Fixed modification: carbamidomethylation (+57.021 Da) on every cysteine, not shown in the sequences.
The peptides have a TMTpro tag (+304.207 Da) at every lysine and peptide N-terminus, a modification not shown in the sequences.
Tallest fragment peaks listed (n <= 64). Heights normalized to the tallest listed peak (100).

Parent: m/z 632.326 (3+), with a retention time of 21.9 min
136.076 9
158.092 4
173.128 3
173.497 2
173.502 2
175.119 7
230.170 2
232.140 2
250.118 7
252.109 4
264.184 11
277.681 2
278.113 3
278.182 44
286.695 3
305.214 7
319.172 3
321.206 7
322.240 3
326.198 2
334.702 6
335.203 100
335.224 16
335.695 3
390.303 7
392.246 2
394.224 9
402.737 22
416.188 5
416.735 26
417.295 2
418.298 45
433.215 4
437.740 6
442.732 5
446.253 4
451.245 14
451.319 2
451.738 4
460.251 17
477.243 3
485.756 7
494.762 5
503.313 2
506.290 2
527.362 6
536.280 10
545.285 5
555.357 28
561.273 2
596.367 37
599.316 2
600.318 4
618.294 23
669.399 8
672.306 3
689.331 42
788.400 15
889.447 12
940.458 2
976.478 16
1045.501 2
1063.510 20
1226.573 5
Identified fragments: 136.076 [imm. Y] | 158.092 [y1-NH3] | 175.119 [y1] | 232.140 [y2] | 250.118 [int(NY-CO)] | 252.109 [int(HN)] | 278.113 [int(NY)] | 278.182 [b2++] | 305.214 [intact tag] | 319.172 [y3] | 326.198 [b3-H2O++] | 335.203 [b3++] | 390.303 [a1] | 416.188 [y4-NH3] | 416.735 [b4++] | 418.298 [b1] | 433.215 [y4] | 451.245 [b5-H2O++] | 451.738 [b5-NH3++] | 460.251 [b5++] | 494.762 [b6-H2O++] | 527.362 [a2] | 545.285 [b7-H2O++] | 555.357 [b2] | 561.273 [y5] | 618.294 [y6] | 669.399 [b3] | 672.306 [y7-NH3] | 689.331 [y7] | 788.400 [y8] | 889.447 [y9] | 976.478 [y10] | 1045.501 [y11-H2O] | 1063.510 [y11] | 1226.573 [y12]
Putative IDs:
* LHNYSSTVAGQNSGR	0.99
Mods: only the fixed ones
Calculated mass: 1893.9618 Da
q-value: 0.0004
Organism: Rattus norvegicus

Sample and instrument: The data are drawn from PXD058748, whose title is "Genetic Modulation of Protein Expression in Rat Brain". The sample is from Rattus norvegicus. Sample details: material: whole brain. Digest: trypsin. Tandem mass spectra were obtained on Orbitrap Fusion by means of HCD fragmentation.